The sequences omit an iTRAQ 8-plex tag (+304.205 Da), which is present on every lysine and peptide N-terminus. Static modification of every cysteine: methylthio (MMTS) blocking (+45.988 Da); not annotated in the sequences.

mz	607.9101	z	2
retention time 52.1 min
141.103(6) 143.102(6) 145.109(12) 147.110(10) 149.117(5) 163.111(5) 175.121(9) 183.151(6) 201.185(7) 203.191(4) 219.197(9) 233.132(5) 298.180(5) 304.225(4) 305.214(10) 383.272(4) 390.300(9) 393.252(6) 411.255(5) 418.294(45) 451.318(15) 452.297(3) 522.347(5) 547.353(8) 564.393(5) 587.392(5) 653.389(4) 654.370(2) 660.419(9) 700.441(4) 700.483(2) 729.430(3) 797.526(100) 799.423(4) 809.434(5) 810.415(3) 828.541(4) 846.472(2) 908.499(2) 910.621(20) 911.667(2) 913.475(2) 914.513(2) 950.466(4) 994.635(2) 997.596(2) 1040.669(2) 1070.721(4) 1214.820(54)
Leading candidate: IPISLVLR
Assignment confidence: 95%
Modified residues: only the fixed ones | Bond coverage: 5 of 7 | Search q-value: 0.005 | Protein's organism: Homo sapiens | Stretches of unproven order: S4-L5, V6-L7
Fragment annotation:
ion	m/z
y1 +R	175.121
y5	587.392
y6 +I	700.483
y7 +P	797.526
b1 +I	418.294
b5	828.541
a1	390.300
p	1214.820
PIS internal	298.180
whole tag	305.214

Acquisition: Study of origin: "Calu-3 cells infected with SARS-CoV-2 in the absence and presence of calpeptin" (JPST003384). organism=Homo sapiens. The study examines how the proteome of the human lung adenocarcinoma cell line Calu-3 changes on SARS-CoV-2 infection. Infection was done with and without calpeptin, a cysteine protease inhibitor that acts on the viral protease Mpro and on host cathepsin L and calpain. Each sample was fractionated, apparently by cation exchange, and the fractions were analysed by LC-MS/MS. Recorded for this sample: strain: Calu-3; material: cells. The proteins underwent trypsin digestion. Tandem mass spectra were obtained on TripleTOF 5600.